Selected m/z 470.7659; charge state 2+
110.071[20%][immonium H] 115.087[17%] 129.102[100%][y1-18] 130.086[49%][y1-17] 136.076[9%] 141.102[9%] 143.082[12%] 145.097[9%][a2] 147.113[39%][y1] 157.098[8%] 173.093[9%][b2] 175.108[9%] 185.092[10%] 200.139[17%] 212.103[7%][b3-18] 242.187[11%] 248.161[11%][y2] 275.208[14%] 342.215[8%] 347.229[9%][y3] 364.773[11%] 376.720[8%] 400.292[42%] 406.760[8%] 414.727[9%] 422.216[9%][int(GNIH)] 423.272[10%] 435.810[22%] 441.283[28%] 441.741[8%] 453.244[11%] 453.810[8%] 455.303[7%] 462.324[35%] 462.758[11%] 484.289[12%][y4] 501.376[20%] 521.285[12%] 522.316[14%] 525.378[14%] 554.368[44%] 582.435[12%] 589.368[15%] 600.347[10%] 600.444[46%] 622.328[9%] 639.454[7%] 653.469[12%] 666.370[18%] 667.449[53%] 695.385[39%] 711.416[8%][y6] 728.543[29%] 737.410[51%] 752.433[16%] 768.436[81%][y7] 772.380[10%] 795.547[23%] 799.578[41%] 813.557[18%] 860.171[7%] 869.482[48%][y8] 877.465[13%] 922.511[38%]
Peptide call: ATGNIHVTK
Reliability: secure, 99%
Not ruled out: none in contention
Mods: none; Calculated monoisotopic mass: 939.5138 Da; Matched intensity: 31%; Bonds covered: 7 of 8; Source protein: Cadherin-24 (CDH24, Q86UP0); Protein's organism: Homo sapiens; Measured neutral mass: 939.517 Da; Order taken from the database: N4-I5
Apparently also in the isolation window: AAAKVILKK (2+, m/z 471.33): 143.082 (b2), 275.208 (y2), 342.215 (b4), 441.283 (b5), 501.376 (y4), 554.368 (b6), 600.444 (y5), 667.449 (b7), 728.543 (y6), 795.547 (b8), 799.578 (y7)

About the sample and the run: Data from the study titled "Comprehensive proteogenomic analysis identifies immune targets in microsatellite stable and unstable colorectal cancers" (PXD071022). Origin (species): Homo sapiens. Conditions of this sample: material: primary tumor tissue (colon); clinical group: colorectal adenocarcinoma; extract: HLA class I peptides (W6/32 immunoprecipitation). No protease step here; the peptides were measured undigested. Run on Orbitrap Ascend.